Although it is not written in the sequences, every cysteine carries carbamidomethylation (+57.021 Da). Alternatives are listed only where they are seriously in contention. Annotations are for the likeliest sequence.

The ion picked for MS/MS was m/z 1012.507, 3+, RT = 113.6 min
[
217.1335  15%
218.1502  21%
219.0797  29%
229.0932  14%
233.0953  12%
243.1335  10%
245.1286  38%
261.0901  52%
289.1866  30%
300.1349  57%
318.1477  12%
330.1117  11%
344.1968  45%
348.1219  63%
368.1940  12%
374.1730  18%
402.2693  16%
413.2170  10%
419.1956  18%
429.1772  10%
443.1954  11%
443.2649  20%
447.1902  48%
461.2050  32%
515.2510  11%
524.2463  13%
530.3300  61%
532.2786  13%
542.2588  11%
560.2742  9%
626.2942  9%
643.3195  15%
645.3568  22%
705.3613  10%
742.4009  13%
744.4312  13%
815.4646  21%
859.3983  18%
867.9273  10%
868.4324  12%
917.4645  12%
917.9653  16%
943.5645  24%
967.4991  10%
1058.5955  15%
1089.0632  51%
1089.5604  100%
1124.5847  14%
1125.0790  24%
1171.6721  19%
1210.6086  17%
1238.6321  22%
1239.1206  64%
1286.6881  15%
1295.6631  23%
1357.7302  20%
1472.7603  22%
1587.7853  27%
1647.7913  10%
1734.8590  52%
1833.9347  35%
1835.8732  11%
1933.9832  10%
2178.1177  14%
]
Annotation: y2 +AK = 218.1502, y3 +A = 289.1866, y4 +L = 402.2693, y6 +GA = 530.3300, y7 +D = 645.3568, y8 +V = 744.4312, y9 +A = 815.4646, y10 +K = 943.5645, y11 +D = 1058.5955, y12 +L = 1171.6721, y13 +D = 1286.6881, y14 +A = 1357.7302, y15 +D = 1472.7603, y16 +D = 1587.7853, y17 +F = 1734.8590, y17^2 = 867.9273, y18 +V = 1833.9347, y18^2 = 917.4645, y21^2 +PFV = 1089.0632, y22^2 +A = 1124.5847, y25^2 +GGN = 1238.6321, b3 +VSM = 318.1477, b4 +E = 447.1902, b5 +L = 560.2742, b9 = 859.3983, b3-18 = 300.1349, b4-18 = 429.1772, b5-18 = 542.2588, a4 = 419.1956, a5 = 532.2786, internal-PF-28 = 217.1335, internal-SM = 219.0797, internal-GGN = 229.0932, internal-ME-28 = 233.0953, internal-EL = 243.1335, internal-PF = 245.1286, internal-ME = 261.0901, internal-SME-18 = 330.1117, internal-PFV = 344.1968, internal-SME = 348.1219, internal-MEL = 374.1730, internal-PFVV = 443.2649, internal-SMEL = 461.2050, internal-PFVVFD = 705.3613, y17^2 isotope = 868.4324, y18^2 isotope = 917.9653, y21^2 isotope = 1089.5604, y22^2 isotope = 1125.0790
Best match: VSMELGGNAPFVVFDDADLDKAVDGALAAK
Confidence: firm
Formula: C134H211N33O45S | Monoisotopic mass: 3034.4958 Da | Share of listed intensity explained: 83% | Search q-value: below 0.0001

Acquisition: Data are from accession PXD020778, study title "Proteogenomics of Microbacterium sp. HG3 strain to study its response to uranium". Sample species: Microbacterium sp. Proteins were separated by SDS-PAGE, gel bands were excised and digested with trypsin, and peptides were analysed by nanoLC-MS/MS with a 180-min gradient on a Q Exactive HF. Recorded for this sample: strain: HG3. The proteins underwent trypsin digestion. Spectra from Q Exactive HF.